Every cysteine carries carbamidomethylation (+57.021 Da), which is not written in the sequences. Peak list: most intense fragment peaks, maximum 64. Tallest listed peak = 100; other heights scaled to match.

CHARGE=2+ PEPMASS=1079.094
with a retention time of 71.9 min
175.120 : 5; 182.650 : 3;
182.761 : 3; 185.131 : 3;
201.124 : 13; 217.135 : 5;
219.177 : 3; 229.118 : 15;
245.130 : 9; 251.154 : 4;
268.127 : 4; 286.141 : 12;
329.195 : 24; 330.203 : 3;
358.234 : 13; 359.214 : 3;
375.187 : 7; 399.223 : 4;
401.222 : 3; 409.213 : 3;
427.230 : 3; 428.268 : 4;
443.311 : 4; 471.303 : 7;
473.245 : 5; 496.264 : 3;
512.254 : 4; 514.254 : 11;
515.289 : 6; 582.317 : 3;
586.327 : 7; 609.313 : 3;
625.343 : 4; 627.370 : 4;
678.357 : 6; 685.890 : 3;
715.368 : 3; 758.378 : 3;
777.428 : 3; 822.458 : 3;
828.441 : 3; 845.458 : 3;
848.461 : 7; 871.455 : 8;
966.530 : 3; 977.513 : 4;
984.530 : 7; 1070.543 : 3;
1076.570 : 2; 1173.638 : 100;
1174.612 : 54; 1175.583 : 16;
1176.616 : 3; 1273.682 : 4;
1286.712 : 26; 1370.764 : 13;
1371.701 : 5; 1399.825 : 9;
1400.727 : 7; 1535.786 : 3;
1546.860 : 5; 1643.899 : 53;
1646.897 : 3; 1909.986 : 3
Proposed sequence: DLEK(fo)PFLLPVEAVYSVPGR - high, 90%
Modifications: formylation on K4
Chemical formula: C101H157N23O29
Monoisotopic mass: 2156.1518 Da
Backbone bonds with an ion: 15 of 18
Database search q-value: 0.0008
Taxon: Homo sapiens
Measured neutral mass: 2156.173 Da
Order not shown by the fragments: D1-L2, E3-K4, P17-G18
Assigned peaks:
* 1173.638 = y11
* 1643.899 = y15
* 1286.712 = y12
* 329.195 = y3
* 229.118 = b2
* 201.124 = a2
* 286.141 = int. EK(fo)
* 514.254 = b4
* 245.130 = int. PF
* 871.455 = b7
* 984.530 = b8
* 848.461 = y8
* 515.289 = y5
* 678.357 = y6
* 217.135 = int. PF-CO
* 1546.860 = y14
* 175.120 = y1
* 977.513 = y9
* 268.127 = int. EK(fo)-H2O
* 428.268 = y4
* 399.223 = int. LEK(fo)
* 777.428 = y7
* 966.530 = b8-H2O
* 822.458 = y15²⁺
* 401.222 = int. K(fo)PF
* 758.378 = b6
* 582.317 = b10-NH3²⁺
* 1076.570 = y10

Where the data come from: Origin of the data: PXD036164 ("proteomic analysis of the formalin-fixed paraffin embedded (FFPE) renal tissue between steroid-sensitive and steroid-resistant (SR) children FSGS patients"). Origin (species): Homo sapiens. The sample: material: kidney biopsy, formalin-fixed paraffin-embedded; clinical group: focal segmental glomerulosclerosis (children). Digest: trypsin. Fragment spectra were generated by HCD and measured on Q Exactive HF.